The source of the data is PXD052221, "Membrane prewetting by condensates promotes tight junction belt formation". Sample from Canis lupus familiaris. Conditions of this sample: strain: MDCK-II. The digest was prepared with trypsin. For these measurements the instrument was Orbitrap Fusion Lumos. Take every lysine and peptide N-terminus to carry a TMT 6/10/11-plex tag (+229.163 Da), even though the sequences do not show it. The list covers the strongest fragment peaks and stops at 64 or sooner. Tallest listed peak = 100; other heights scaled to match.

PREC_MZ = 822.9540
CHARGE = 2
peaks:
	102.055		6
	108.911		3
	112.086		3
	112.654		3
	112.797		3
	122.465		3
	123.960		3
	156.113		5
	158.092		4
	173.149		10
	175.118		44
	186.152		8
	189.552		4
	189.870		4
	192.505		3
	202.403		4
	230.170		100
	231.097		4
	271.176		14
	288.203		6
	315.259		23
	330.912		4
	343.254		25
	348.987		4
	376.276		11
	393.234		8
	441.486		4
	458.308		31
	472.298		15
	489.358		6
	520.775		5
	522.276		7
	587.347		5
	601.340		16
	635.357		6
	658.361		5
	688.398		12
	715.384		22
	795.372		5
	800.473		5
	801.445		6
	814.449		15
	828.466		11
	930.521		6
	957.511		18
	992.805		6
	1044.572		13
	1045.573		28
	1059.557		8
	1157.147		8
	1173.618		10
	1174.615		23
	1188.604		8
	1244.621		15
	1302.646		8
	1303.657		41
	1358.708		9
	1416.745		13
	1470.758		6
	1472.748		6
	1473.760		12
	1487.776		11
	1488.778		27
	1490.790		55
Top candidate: IEEGGLETEGLLR
Posterior probability: 99%
Calculated monoisotopic mass: 1643.8933 Da
Mass error: +0.1 ppm
Cleavages seen: 12 of 12
Species: Canis lupus
Precursor neutral mass: 1643.893 Da
Stretches of unproven order: none
What each peak is: [(175.118, "y1 +R"), (288.203, "y2 +L"), (458.308, "y4 +GL"), (587.347, "y5 +E"), (688.398, "y6 +T"), (930.521, "y8 +LE"), (1044.572, "y10 +GG"), (1173.618, "y11 +E"), (1302.646, "y12 +E"), (343.254, "b1 +I"), (472.298, "b2 +E"), (601.340, "b3 +E"), (658.361, "b4 +G"), (715.384, "b5 +G"), (828.466, "b6 +L"), (957.511, "b7 +E"), (1244.621, "b10 +TEG"), (158.092, "y1-NH3"), (271.176, "y2-NH3"), (315.259, "a1"), (800.473, "a6"), (814.449, "prec-NH3++"), (102.055, "immonium E"), (112.086, "immonium R-NH3"), (230.170, "tag ion")]